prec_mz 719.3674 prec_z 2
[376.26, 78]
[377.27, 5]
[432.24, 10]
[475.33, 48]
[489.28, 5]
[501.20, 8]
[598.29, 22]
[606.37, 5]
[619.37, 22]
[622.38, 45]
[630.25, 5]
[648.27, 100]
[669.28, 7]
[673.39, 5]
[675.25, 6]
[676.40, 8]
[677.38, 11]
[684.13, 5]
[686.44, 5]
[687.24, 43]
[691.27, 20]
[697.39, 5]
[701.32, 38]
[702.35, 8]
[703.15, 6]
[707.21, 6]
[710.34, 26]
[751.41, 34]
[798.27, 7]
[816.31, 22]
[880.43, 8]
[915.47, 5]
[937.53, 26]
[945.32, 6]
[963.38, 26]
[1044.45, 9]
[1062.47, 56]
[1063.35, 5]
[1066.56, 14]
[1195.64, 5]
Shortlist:
1. LEEEGEEFVK[TMT6plex] (very strong)
Modified residues: a TMT 6/10/11-plex tag on K10
Molecular formula: C61[13C]4H101N12[15N]O23
Calculated mass: 1436.7238 Da
Precursor mass error: -2.5 ppm
Backbone bonds with an ion: 8 of 9
Fragment matches: [(376.26, "y1 +K[TMT6plex]"), (475.33, "y2 +V"), (622.38, "y3 +F"), (751.41, "y4 +E"), (880.43, "y5 +E"), (937.53, "y6 +G"), (1066.56, "y7 +E"), (1195.64, "y8 +E"), (598.29, "y8++"), (501.20, "b4"), (687.24, "b6 +GE"), (816.31, "b7 +E"), (963.38, "b8 +F"), (1062.47, "b9 +V"), (669.28, "b6-H2O"), (798.27, "b7-H2O"), (945.32, "b8-H2O"), (1044.45, "b9-H2O"), (432.24, "y5-H2O++ or y5-NH3++"), (710.34, "p-H2O++"), (377.27, "y1 iso1"), (1063.35, "b9 iso1")]

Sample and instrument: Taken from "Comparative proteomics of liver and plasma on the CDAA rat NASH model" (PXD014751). The sample comes from Rattus norvegicus. The sample: strain: Han Wistar (RjHan:WI); time: 12 weeks on diet; diet: CDAA and CSAA animals mixed in one TMT plex. Enzyme: trypsin. Mass spectrometer: Orbitrap Fusion Lumos. Fragmentation method: CID. Fragment tolerance: 0.5 m/z.